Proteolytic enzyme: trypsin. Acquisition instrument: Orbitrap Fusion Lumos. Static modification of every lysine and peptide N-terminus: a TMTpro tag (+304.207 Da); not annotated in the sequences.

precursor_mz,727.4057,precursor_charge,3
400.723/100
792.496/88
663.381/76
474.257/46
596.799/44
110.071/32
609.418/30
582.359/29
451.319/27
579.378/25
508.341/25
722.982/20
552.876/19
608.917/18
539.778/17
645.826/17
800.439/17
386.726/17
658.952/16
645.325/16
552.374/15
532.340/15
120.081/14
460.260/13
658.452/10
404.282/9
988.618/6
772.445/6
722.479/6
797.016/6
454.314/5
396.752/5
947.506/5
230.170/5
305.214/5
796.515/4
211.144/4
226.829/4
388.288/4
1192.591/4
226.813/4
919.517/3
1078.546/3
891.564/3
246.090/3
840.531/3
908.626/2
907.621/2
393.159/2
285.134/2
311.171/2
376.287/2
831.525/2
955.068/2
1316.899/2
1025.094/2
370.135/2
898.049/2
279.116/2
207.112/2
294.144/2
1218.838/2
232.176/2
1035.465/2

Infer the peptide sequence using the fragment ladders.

The precursor appears at m/z 727.4057 with charge 3+; its neutral mass is 2179.195 Da.

Stepping through the y ions from the C-terminus, beginning from water plus a proton (19.018):
y1 451.319: +432.301 = K(+304.21)
y2 582.359: +131.040 = M
y4 792.496: +210.137 = a gap (could be L/I + P, in either order)
y5 891.564: +99.068 = V
y6 988.618: +97.054 = P
Remaining mass between the last y ion and MH+: 1191.58 = a gap that this step does not resolve

b ions in order from the N-terminus, measured from a proton (1.007):
b1 404.282: +403.275 = V with the terminal +304.21
b 532.340: +128.058 = a gap (could be Q, or A + G, in either order)
b 663.381: +131.041 = M
b 800.439: +137.058 = H
b 947.506: +147.067 = F
b 1078.546: +131.040 = M
b 1192.591: +114.045 = N

The steps fix V(128.058 Da)MHFMNPV(210.137 Da)MK, where a mass stands for residues that they leave open.

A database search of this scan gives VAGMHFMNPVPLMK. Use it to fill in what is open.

128.058: AG, 128.059 by calculation
210.137: PL, 210.137 by calculation
Total: 2179.197 Da calculated, 2179.195 Da from the precursor.

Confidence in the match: 0.99
Labelled peaks: 451.319 -> y1 +K; 582.359 -> y2 +M; 792.496 -> y4 +PL; 396.752 -> y4²⁺; 891.564 -> y5 +V; 988.618 -> y6 +P; 404.282 -> b1 +V; 532.340 -> b3 +AG; 663.381 -> b4 +M; 800.439 -> b5 +H; 400.723 -> b5²⁺; 947.506 -> b6 +F; 474.257 -> b6²⁺; 1078.546 -> b7 +M; 539.778 -> b7²⁺; 1192.591 -> b8 +N; 596.799 -> b8²⁺; 645.325 -> b9²⁺ +P; 376.287 -> a1; 772.445 -> a5; 919.517 -> a6; 211.144 -> PL internal; 246.090 -> MN internal; 279.116 -> FM internal; 285.134 -> HF internal; 311.171 -> NPV internal; 393.159 -> FMN internal; 110.071 -> immonium H; 120.081 -> immonium F; 305.214 -> intact tag; 645.826 -> b9²⁺ iso1